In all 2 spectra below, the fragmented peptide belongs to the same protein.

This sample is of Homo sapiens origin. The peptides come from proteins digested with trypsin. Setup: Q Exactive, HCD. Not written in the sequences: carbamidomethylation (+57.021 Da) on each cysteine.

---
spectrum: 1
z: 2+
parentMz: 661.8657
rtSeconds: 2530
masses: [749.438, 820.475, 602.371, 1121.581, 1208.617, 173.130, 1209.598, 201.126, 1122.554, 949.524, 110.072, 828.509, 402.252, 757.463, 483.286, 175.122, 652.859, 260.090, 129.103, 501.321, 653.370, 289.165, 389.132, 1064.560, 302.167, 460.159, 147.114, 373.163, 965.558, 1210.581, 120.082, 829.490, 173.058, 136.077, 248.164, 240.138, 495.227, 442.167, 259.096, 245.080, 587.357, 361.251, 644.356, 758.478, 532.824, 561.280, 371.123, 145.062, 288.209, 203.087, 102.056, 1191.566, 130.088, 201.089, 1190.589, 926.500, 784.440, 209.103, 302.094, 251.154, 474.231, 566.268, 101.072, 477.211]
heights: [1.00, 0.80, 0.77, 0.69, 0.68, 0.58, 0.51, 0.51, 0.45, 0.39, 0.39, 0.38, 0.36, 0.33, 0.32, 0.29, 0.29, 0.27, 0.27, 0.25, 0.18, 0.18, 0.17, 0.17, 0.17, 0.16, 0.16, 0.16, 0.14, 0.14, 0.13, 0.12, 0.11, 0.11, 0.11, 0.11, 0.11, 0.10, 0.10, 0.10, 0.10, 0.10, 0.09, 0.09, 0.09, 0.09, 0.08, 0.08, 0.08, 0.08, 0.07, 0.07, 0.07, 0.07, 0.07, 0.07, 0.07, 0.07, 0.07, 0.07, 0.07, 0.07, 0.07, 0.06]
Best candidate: EEVHAGLGELLR
Probability: 0.99
What each peak is: y1 = 175.122 | y2 = 288.209 | y5 = 587.357 | y7 = 757.463 | y8 = 828.509 | y9 = 965.558 | y9²⁺ = 483.286 | y10²⁺ = 532.824 | b2 = 259.096 | b4 = 495.227 | b5 = 566.268 | b4-H2O = 477.211 | a1 = 102.056 | parent-H2O²⁺ = 652.859 | immonium H = 110.072

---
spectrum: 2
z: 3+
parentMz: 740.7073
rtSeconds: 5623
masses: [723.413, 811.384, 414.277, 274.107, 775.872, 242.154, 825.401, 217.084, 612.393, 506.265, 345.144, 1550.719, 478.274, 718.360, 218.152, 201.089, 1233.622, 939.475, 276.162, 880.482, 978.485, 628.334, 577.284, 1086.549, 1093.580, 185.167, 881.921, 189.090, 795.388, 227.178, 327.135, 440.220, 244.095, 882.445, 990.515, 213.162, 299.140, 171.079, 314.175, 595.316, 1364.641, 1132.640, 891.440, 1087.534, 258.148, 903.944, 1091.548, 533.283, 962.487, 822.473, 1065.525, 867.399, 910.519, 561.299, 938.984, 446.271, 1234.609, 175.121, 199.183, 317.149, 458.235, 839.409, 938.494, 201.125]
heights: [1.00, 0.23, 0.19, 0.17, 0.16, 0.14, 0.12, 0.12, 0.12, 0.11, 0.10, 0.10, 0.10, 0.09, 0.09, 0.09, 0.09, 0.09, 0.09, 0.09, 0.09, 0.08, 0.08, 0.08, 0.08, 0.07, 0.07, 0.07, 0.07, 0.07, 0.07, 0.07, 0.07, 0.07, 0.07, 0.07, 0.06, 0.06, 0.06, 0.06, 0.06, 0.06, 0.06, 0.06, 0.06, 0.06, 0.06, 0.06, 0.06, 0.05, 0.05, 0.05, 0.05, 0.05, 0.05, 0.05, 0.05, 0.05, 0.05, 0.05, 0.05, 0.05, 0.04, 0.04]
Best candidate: TDGALLVN[+0.9840]AMFFKPHWDEK
Probability: 0.98
What each peak is: y2 = 276.162 | y6 = 811.384 | y7 = 939.475 | y8 = 1086.549 | y9 = 1233.622 | y10 = 1364.641 | y11²⁺ = 718.360 | y12 = 1550.719 | y12²⁺ = 775.872 | y13²⁺ = 825.401 | y15²⁺ = 938.494 | b2 = 217.084 | b3 = 274.107 | b4 = 345.144 | b5 = 458.235 | y2-H2O = 258.148 | b4-H2O = 327.135 | b5-H2O = 440.220 | b9-NH3 = 839.409 | a2 = 189.090 | a4 = 317.149 | int(GAL) = 242.154 | int(DGA) = 244.095

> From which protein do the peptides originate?
Serpin H1 (SERPINH1, P50454).

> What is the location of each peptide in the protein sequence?
EEVHAGLGELLR (105-116), TDGALLVNAMFFKPHWDEK (195-213).

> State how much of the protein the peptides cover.
In residues: 31 of 418, or 7%.